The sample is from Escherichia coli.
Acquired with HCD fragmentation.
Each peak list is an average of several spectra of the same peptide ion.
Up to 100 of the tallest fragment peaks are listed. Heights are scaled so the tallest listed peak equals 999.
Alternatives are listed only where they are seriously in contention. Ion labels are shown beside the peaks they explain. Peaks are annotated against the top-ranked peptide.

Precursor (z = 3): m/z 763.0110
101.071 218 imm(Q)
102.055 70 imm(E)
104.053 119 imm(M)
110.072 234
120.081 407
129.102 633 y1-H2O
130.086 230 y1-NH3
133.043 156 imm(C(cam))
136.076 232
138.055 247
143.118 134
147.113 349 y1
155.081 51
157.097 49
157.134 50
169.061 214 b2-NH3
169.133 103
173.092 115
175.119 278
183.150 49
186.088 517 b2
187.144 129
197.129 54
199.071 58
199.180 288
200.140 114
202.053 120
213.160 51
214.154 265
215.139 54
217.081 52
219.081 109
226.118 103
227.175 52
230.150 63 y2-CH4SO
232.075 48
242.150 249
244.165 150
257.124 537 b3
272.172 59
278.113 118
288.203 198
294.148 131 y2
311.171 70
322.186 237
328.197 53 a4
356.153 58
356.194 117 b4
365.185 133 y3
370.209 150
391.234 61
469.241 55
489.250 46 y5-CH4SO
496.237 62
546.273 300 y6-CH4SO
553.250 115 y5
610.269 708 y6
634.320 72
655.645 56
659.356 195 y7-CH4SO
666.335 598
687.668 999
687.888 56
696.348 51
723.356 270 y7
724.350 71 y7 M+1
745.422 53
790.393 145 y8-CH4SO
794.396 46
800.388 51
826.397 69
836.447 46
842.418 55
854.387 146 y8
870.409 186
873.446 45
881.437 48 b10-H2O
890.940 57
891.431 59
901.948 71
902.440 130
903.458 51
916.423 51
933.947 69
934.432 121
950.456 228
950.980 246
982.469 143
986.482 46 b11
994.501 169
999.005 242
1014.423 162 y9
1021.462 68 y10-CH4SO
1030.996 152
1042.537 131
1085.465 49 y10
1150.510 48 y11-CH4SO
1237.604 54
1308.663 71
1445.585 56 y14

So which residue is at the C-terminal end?
Lysine [K].

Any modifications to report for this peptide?
Yes, list carbamidomethylation on C15 and oxidation on M22.

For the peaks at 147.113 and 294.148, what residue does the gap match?
The difference is 147.035, which corresponds to methionine (M) with oxidation, residue mass 147.035.

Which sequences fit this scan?
GQAVGTNTIGSSEAC[+57.0215]MLGGMAM[+15.9949]K, probability 0.98

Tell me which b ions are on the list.
b2, b3, b4 and b11.

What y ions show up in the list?
y1, y2, y3, y5, y6, y7, y8, y9, y10 and y14.

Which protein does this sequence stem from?
Glutamate decarboxylase alpha (gadA, P69908), residues 116 to 138; the same sequence is also encoded elsewhere (other genes: 1).